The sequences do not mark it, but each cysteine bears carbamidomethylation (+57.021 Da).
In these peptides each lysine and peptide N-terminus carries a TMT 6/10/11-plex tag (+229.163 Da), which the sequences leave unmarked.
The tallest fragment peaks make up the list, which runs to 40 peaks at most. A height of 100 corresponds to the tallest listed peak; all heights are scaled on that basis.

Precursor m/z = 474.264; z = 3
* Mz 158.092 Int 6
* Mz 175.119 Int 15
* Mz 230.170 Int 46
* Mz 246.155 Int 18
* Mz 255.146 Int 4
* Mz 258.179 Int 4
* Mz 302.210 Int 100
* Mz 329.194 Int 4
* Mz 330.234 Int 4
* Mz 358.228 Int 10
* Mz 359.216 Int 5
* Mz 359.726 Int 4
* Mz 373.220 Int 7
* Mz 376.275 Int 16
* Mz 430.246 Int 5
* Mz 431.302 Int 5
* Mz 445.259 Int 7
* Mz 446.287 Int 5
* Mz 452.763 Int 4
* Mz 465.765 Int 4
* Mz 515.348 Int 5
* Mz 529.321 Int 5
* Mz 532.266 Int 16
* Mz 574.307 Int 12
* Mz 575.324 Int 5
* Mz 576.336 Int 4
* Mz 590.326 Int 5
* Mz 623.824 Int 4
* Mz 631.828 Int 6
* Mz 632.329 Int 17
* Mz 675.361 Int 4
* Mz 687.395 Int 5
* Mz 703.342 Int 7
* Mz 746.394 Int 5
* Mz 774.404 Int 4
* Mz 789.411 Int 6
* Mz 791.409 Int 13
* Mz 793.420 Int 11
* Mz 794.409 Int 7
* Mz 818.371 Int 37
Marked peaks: 230.170 (whole tag) | 258.179 (y2-NH3++) | 302.210 (y3++) | 330.234 (a1) | 358.228 (b1) | 359.726 (y4++) | 376.275 (y1) | 445.259 (b2) | 515.348 (y2-NH3) | 574.307 (b3) | 703.342 (b4) | 818.371 (b5)
Interpretation: QSEEDARK 0.99
Theoretical neutral mass: 1419.7724 Da | Species: Homo sapiens | Precursor neutral mass: 1419.770 Da | Order not shown by the fragments: A6-R7

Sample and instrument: The sample was taken from Homo sapiens. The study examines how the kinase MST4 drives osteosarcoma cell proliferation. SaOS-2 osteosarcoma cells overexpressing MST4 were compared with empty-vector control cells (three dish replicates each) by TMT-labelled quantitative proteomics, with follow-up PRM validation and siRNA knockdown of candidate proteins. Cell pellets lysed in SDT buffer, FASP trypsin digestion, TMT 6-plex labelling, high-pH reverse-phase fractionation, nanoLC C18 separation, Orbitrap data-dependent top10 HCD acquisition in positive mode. Experimental condition: strain: SaOS-2; material: osteosarcoma cells; tmt mix: MST4 overexpression and empty vector control, three replicates each. Proteins were proteolysed with trypsin. Spectra were recorded on Orbitrap Fusion using HCD fragmentation.